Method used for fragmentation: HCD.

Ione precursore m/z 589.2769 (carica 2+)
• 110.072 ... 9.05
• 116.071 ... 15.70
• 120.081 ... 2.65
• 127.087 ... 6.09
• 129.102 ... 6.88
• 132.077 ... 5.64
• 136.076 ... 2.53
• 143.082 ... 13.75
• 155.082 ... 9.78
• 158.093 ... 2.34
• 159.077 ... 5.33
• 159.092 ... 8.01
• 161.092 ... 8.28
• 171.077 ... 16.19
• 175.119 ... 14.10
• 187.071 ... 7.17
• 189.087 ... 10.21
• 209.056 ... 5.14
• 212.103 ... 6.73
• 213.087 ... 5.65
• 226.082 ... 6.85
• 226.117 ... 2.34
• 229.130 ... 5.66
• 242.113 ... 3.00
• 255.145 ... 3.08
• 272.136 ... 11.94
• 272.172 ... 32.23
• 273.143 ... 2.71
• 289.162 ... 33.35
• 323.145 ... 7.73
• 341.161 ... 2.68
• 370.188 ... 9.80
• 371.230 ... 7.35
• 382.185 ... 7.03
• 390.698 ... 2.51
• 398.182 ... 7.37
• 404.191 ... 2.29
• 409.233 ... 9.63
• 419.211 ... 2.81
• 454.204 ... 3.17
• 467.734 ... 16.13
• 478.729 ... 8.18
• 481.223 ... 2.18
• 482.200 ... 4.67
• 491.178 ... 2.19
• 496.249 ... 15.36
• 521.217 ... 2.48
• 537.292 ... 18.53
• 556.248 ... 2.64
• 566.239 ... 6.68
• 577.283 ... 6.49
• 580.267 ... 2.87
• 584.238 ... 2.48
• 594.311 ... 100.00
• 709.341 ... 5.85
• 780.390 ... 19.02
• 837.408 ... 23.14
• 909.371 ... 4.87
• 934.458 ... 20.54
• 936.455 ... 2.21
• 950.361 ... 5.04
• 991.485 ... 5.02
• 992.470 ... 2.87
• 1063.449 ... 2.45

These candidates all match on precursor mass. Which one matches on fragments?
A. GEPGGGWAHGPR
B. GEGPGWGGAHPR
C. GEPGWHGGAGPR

Answer: B, GEGPGWGGAHPR. Tally of matched b and y ions: 10 for A, 15 for B and 7 for C.

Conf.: 99%
Fragment annotation: 110.072 -> immonium H | 127.087 -> internal-GP-CO | 155.082 -> internal-GP | 158.093 -> y1-NH3 | 159.077 -> a2 | 159.092 -> immonium W | 175.119 -> y1 | 187.071 -> b2 | 212.103 -> internal-GPG | 226.082 -> b3-H2O | 255.145 -> y2-NH3 | 272.172 -> y2 | 323.145 -> internal-GGAH | 341.161 -> internal-PGW | 382.185 -> y7-NH3²⁺ | 390.698 -> y7²⁺ | 398.182 -> internal-GPGW | 409.233 -> y3 | 419.211 -> y8²⁺ | 467.734 -> y9²⁺ | 496.249 -> y10²⁺ | 537.292 -> y5 | 556.248 -> a6 | 566.239 -> b6-H2O | 577.283 -> y6-NH3 | 580.267 -> prec-H2O²⁺ | 584.238 -> b6 | 594.311 -> y6 | 780.390 -> y7 | 837.408 -> y8 | 934.458 -> y9 | 991.485 -> y10